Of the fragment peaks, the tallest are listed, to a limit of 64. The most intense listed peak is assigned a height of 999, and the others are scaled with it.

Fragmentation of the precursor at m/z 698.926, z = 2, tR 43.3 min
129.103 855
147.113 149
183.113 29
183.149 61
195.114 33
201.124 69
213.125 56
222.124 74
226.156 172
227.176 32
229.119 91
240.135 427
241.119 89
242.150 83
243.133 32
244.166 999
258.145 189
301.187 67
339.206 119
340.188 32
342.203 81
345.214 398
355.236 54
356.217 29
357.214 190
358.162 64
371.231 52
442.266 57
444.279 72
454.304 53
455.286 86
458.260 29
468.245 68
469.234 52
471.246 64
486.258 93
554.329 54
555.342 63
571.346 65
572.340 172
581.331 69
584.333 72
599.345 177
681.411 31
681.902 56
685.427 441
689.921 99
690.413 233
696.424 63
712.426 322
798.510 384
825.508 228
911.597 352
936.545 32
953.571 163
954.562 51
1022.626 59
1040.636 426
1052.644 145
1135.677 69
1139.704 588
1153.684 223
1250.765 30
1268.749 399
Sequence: KEVELIIQVTPK
Reliability: 99%
Calculated monoisotopic mass: 1395.8337 Da | Explained intensity: 93% | From protein: Vascular cell adhesion protein 1 (VCAM1, P19320) | Position in protein: 590-601 | Protein's organism: Homo sapiens
Peak identities: y1-H2O at 129.103; y1 at 147.113; int VT-H2O at 183.113; int VT at 201.124; y2-H2O at 226.156; int LI at 227.176; int EV at 229.119; b2-H2O at 240.135; b2-NH3 at 241.119; int IQ at 242.150; int EL at 243.133; y2 at 244.166; b2 at 258.145; b3-H2O at 339.206; b3-NH3 at 340.188; int VEL at 342.203; y3 at 345.214; int IIQ at 355.236; int ELI at 356.217; b3 at 357.214; int EVE at 358.162; int IQVT at 442.266; y4 at 444.279; int IIQV at 454.304; int VELI at 455.286; a4 at 458.260; b4-H2O at 468.245; b4-NH3 at 469.234; int EVEL at 471.246; b4 at 486.258; y5-H2O at 554.329; a5 at 571.346; y5 at 572.340; b5-H2O at 581.331; b5 at 599.345; y6 at 685.427; p-H2O++ at 689.921; p-NH3++ at 690.413; b6 at 712.426; y7 at 798.510; b7 at 825.508; y8 at 911.597; b8-NH3 at 936.545; b8 at 953.571; y9-H2O at 1022.626; y9 at 1040.636; b9 at 1052.644; b10-H2O at 1135.677; y10 at 1139.704; b10 at 1153.684; y11 at 1268.749

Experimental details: The sample is from Homo sapiens. enzyme=trypsin. Tandem mass spectra were obtained by HCD.